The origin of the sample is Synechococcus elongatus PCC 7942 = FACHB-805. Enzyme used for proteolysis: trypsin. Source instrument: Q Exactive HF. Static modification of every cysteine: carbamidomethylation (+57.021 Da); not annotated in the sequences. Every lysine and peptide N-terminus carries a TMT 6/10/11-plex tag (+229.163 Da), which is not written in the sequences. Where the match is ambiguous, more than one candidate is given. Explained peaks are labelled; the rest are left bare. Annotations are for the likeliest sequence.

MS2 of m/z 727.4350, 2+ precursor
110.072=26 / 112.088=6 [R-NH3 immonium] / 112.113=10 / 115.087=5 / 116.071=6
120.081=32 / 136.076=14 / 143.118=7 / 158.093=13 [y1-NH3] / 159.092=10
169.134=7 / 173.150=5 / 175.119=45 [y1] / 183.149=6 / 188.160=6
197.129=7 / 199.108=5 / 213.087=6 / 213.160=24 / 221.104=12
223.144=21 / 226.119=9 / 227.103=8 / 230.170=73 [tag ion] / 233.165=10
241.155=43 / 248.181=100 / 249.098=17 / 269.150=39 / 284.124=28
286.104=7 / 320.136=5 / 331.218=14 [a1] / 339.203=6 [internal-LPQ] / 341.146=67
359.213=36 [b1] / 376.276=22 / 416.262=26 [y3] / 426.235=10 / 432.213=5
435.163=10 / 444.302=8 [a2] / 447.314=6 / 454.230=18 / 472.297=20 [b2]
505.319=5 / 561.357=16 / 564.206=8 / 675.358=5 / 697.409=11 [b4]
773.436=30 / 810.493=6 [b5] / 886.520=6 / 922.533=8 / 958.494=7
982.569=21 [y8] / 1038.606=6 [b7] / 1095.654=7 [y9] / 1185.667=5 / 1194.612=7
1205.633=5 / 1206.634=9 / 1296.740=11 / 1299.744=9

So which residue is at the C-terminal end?
Arginine, symbol R.

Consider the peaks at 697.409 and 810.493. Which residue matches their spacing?
The spacing of 113.084 matches leucine or isoleucine (L/I), whose residue mass is 113.084.

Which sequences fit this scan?
ELPQILDQLR
Confidence in the match: very strong